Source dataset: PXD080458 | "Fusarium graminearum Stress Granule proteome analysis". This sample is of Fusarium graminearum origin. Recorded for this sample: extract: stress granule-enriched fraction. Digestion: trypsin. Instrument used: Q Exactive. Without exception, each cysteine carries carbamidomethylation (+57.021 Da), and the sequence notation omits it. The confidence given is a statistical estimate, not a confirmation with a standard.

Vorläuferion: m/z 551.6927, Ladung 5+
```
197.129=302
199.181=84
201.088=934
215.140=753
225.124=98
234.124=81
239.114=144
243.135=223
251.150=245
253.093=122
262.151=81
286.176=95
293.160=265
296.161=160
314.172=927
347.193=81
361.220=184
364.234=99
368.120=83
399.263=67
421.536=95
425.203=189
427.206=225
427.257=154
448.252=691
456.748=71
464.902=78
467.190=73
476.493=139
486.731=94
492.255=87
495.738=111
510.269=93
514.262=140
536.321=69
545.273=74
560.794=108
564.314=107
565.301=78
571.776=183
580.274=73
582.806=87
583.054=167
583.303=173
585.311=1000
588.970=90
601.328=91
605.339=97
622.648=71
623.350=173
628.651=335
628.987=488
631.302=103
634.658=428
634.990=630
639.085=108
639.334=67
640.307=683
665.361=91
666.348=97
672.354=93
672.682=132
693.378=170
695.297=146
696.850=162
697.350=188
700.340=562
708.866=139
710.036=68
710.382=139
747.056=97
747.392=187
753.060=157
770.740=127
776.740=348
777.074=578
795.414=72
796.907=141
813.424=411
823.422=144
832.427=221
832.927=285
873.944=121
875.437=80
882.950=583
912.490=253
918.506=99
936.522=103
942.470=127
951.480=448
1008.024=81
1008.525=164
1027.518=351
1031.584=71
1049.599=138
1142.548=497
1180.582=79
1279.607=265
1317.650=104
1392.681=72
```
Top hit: LAEIAELIHTASLLHDDVIDHSVSR (very high, 99%)
Precursor error: -2.8 ppm
Intensity explained: 73%
Bonds covered: 19 of 24
Order not fixed by the main ion series: L1-E3, E6-L7, S12-L13, S24-R25
Marked peaks:
* 585.31 = y5
* 201.09 = int. AE
* 314.17 = b3
* 215.14 = int. EI-CO
* 448.25 = y4
* 640.31 = y11(2+)
* 634.99 = y17(3+) 13C
* 882.95 = y16(2+)
* 777.07 = y21(3+) 13C
* 700.34 = y6
* 1142.55 = y10
* 951.48 = y17(2+)
* 634.66 = y17(3+)
* 813.42 = y7
* 1027.52 = y9
* 776.74 = y21(3+)
* 832.93 = y15(2+) 13C
* 293.16 = y5(2+)
* 1279.61 = y11
* 912.49 = y8
* 251.15 = int. IH
* 427.21 = y11(3+)
* 243.14 = int. EI
* 832.43 = y15(2+)
* 697.35 = y12(2+) 13C
* 361.22 = y3
* 571.78 = y10(2+)
* 1008.53 = y18(2+) 13C
* 696.85 = y12(2+)
* 296.16 = b3-H2O
* 753.06 = y20(3+)
* 427.26 = b4
* 823.42 = y15-H2O(2+)
* 239.11 = int. HT
* 796.91 = y14(2+)
* 514.26 = y9(2+)
* 942.47 = y17-H2O(2+)
* 253.09 = int. HD
* 873.94 = y16-H2O(2+)
* 631.30 = y11-H2O(2+)
* 364.23 = int. LIH
* 225.12 = int. EI-H2O
* 286.18 = a3
* 672.35 = y18(3+)
* 588.97 = y16(3+)
* 368.12 = int. HDD
* 262.15 = y2
* 1008.02 = y18(2+)
* 464.90 = y12(3+)
* 467.19 = int. HDDV
* 1392.68 = y12
* 795.41 = y7-H2O
* 456.75 = y8(2+)
* 399.26 = a4